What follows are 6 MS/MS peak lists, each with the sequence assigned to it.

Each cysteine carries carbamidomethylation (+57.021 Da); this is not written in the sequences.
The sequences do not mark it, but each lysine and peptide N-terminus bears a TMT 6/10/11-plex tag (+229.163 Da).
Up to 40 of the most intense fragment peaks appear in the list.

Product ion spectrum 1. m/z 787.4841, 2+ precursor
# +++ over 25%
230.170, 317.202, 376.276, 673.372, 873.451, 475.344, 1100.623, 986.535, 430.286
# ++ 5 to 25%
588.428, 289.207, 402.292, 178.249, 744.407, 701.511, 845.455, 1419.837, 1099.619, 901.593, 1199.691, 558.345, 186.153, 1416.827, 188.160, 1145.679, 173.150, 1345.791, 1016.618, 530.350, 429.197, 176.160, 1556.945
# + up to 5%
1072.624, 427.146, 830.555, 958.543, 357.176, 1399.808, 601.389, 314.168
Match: SIQDAELLVK
Estimated probability: 0.99
Other possibilities: -
Elemental formula: C65[13C]8H126N14[15N]2O21
Mass error: +2.8 ppm
From protein: Microtubule-actin cross-linking factor 1, isoforms 1/2/3/4/5 (MACF1, Q9UPN3)
Neutral mass: 1572.954 Da
Fragment matches: 230.170 -> tag ion; 317.202 -> b1; 376.276 -> y1; 673.372 -> b4; 873.451 -> b6; 475.344 -> y2; 986.535 -> b7; 430.286 -> b2; 588.428 -> y3; 289.207 -> a1; 402.292 -> a2; 744.407 -> b5; 701.511 -> y4; 845.455 -> a6; 1099.619 -> b8; 901.593 -> y6; 558.345 -> b3; 1016.618 -> y7; 530.350 -> a3; 429.197 -> internal DAEL; 830.555 -> y5; 958.543 -> a7; 357.176 -> internal IQD

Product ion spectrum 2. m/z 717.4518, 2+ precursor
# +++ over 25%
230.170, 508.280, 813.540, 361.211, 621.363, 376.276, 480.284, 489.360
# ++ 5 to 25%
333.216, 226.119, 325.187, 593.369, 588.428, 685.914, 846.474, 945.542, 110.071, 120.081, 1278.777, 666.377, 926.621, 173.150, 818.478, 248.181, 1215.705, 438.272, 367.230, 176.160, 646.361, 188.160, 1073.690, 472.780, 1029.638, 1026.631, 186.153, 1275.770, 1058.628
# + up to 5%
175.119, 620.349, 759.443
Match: MFLPQVIK
Estimated probability: 0.99
Other possibilities: -
Elemental formula: C63[13C]8H118N12[15N]2O14S
Mass error: +0.6 ppm
From protein: Methionine synthase (MTR, Q99707)
Neutral mass: 1432.889 Da
Fragment matches: 230.170 -> tag ion; 508.280 -> b2; 813.540 -> y5; 361.211 -> b1; 621.363 -> b3; 376.276 -> y1; 480.284 -> a2; 489.360 -> y2; 333.216 -> a1; 226.119 -> internal PQ; 325.187 -> internal PQV; 593.369 -> a3; 588.428 -> y3; 846.474 -> b5; 945.542 -> b6; 120.081 -> imm F; 926.621 -> y6; 818.478 -> a5; 438.272 -> internal LPQV; 1073.690 -> y7; 1058.628 -> b7

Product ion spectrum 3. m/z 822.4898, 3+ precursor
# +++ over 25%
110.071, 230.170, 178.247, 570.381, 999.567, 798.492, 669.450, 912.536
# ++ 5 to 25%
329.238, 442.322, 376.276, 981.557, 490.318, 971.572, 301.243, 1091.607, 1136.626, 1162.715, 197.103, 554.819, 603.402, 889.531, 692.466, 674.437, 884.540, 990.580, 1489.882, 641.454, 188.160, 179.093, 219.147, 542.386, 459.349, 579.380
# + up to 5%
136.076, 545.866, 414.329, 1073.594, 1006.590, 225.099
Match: VIQVENSHIILTGASALNK
Estimated probability: 0.99
Other possibilities: -
Elemental formula: C104[13C]8H191N27[15N]2O32
Mass error: +2.3 ppm
From protein: Acetyl-CoA carboxylase 2 (ACACB, O00763)
Neutral mass: 2464.448 Da
Fragment matches: 110.071 -> imm H; 230.170 -> tag ion; 570.381 -> b3; 999.567 -> b7; 798.492 -> b5; 669.450 -> b4; 912.536 -> b6; 329.238 -> b1; 442.322 -> b2; 376.276 -> y1; 981.557 -> b7-H2O; 490.318 -> y2; 971.572 -> a7; 301.243 -> a1; 1136.626 -> b8; 197.103 -> internal SH-CO; 603.402 -> y3; 889.531 -> y7; 674.437 -> y4; 884.540 -> a6; 990.580 -> y8; 641.454 -> a4; 542.386 -> a3; 414.329 -> a2; 225.099 -> internal SH

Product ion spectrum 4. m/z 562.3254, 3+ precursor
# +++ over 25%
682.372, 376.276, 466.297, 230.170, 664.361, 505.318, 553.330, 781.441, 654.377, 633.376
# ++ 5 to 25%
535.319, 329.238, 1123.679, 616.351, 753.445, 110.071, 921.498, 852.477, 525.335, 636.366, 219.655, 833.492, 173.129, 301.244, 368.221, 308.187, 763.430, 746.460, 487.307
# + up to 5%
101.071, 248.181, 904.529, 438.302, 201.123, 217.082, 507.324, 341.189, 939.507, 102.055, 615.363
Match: VHSEVASLQEK
Estimated probability: 0.99
Other possibilities: -
Elemental formula: C68[13C]8H127N17[15N]2O23
Mass error: -1.0 ppm
From protein: Acyl-coenzyme A thioesterase 9, mitochondrial (ACOT9, Q9Y305)
Neutral mass: 1683.954 Da
Fragment matches: 682.372 -> b4; 376.276 -> y1; 466.297 -> b2; 230.170 -> tag ion; 664.361 -> b4-H2O; 505.318 -> y2; 553.330 -> b3; 781.441 -> b5; 654.377 -> a4; 633.376 -> y3; 535.319 -> b3-H2O; 329.238 -> b1; 616.351 -> y3-NH3; 753.445 -> a5; 110.071 -> imm H; 921.498 -> b7-H2O; 852.477 -> b6; 525.335 -> a3; 833.492 -> y5; 173.129 -> internal SL-CO; 301.244 -> a1; 308.187 -> y3-H2O^2; 763.430 -> b5-H2O; 746.460 -> y4; 487.307 -> y2-H2O; 101.071 -> imm Q; 904.529 -> y6; 438.302 -> a2; 201.123 -> internal SL; 217.082 -> internal SE; 939.507 -> b7; 102.055 -> imm E; 615.363 -> y3-H2O

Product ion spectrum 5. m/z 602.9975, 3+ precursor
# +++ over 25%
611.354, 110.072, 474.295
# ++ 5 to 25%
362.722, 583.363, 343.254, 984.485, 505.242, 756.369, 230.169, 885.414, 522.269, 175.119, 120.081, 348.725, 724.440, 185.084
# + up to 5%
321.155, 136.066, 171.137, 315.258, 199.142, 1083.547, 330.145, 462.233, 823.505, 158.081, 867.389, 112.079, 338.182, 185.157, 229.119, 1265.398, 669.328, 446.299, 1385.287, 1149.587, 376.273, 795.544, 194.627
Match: LMHLVVESFPSYR
Estimated probability: 0.99
Other possibilities: -
Elemental formula: C81[13C]4H132N19[15N]O21S
Mass error: +0.3 ppm
From protein: Queuosine 5'-phosphate N-glycosylase/hydrolase (QNG1, Q5T6V5)
Neutral mass: 1805.971 Da
Fragment matches: 611.354 -> b3; 110.072 -> imm H; 474.295 -> b2; 362.722 -> b4^2; 583.363 -> a3; 343.254 -> b1; 984.485 -> y8; 505.242 -> y4-NH3; 756.369 -> y6; 230.169 -> tag ion; 885.414 -> y7; 522.269 -> y4; 175.119 -> y1; 120.081 -> imm F; 724.440 -> b4; 321.155 -> y2-NH3; 315.258 -> a1; 1083.547 -> y9; 823.505 -> b5; 867.389 -> y7-H2O; 338.182 -> y2; 229.119 -> internal VE; 669.328 -> y5; 446.299 -> a2

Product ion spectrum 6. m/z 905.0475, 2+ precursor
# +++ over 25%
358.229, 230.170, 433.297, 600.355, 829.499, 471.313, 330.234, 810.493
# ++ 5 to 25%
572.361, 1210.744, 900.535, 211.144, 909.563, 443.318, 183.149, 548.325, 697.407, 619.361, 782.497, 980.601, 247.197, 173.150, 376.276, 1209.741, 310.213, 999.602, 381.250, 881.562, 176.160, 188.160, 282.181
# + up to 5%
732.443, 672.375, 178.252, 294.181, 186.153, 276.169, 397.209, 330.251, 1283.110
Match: QLEPLVAPLADGK
Estimated probability: 0.99
Other possibilities: -
Elemental formula: C77[13C]8H143N17[15N]2O23
Mass error: -0.5 ppm
From protein: Vam6/Vps39-like protein (VPS39, Q96JC1)
Neutral mass: 1808.080 Da
Fragment matches: 358.229 -> b1; 230.170 -> tag ion; 433.297 -> y2; 600.355 -> b3; 829.499 -> y6; 471.313 -> b2; 330.234 -> a1; 810.493 -> b5; 572.361 -> a3; 900.535 -> y7; 211.144 -> internal PL; 909.563 -> b6; 443.318 -> a2; 183.149 -> internal PL-CO; 548.325 -> y3; 697.407 -> b4; 619.361 -> y4; 782.497 -> a5; 980.601 -> b7; 376.276 -> y1; 1209.741 -> y10; 310.213 -> internal PLV; 999.602 -> y8; 381.250 -> internal PLVA; 881.562 -> a6; 282.181 -> internal APL; 732.443 -> y5; 397.209 -> internal PLAD

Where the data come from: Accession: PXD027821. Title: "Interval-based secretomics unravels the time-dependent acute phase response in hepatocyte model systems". Sample origin: Homo sapiens. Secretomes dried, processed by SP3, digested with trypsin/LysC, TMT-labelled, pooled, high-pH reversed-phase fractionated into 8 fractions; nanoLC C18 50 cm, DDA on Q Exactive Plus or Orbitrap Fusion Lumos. Cleavage enzyme: trypsin.